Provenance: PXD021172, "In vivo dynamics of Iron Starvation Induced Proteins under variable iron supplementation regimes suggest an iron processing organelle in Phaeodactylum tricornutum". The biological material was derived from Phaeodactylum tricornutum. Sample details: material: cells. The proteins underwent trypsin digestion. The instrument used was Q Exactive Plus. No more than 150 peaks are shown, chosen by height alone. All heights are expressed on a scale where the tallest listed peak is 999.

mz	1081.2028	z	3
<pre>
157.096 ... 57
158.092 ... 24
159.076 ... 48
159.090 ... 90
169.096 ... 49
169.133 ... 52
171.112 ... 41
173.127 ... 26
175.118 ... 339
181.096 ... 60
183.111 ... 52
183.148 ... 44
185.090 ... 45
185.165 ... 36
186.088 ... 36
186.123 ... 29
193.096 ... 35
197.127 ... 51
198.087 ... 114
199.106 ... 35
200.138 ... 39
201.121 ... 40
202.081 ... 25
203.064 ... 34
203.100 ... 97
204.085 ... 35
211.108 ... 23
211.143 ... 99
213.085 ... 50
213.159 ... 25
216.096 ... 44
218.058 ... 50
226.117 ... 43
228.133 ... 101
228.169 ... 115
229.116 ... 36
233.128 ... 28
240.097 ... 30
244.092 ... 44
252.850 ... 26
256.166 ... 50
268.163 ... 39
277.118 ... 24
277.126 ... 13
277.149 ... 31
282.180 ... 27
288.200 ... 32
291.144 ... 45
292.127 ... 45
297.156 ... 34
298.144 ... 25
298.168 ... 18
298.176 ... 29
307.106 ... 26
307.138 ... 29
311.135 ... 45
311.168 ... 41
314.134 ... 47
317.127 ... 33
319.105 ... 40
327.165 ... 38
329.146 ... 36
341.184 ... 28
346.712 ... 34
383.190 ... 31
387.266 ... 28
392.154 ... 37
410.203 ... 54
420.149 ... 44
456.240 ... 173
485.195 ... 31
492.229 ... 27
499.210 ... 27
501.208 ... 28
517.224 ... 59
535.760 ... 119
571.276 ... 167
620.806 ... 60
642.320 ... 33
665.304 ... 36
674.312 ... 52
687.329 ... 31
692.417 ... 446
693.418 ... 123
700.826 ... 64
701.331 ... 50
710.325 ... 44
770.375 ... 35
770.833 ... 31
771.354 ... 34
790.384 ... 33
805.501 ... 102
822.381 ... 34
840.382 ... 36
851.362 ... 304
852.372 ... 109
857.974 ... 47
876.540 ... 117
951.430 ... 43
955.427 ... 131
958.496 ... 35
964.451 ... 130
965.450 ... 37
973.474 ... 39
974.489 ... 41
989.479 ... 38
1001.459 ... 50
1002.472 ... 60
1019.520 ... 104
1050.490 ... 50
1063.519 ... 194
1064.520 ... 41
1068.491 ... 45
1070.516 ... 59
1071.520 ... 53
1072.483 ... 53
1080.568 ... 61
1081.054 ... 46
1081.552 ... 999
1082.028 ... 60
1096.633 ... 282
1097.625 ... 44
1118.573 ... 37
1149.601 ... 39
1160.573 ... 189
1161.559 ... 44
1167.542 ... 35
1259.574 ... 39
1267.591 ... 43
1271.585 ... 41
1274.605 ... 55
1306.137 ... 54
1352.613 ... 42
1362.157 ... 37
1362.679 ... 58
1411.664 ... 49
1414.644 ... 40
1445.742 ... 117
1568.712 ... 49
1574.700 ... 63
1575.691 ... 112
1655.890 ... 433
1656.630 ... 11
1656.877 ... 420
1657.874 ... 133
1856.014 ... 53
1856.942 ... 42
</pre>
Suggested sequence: TTGC[Carbamidomethyl]VLDSGDGVSHTVPIYE[Carbamidomethyl]GYALPHAVIR
Certainty: 40%
Also possible: anything else, 60%
Neutral mass: 3240.587 Da
Peak annotations: y1 at 175.118; y2 at 288.200; y3 at 387.266; y6 at 692.417; y6(2+) at 346.712; y7 at 805.501; y8 at 876.540; y10 at 1096.633; y12 at 1445.742; y14 at 1655.890; y16 at 1856.014; y20(2+) at 1118.573; b2 at 203.100; b4 at 420.149; y1-NH3 at 158.092; b2-H2O at 185.090; b5-H2O at 501.208; b16-H2O at 1568.712; int ALP at 282.180; int GYA at 292.127; int TVP at 298.176; int GC[Carbamidomethyl]V at 317.127; int TGC[Carbamidomethyl] at 319.105; int GDGV at 329.146; y6 M+1 at 693.418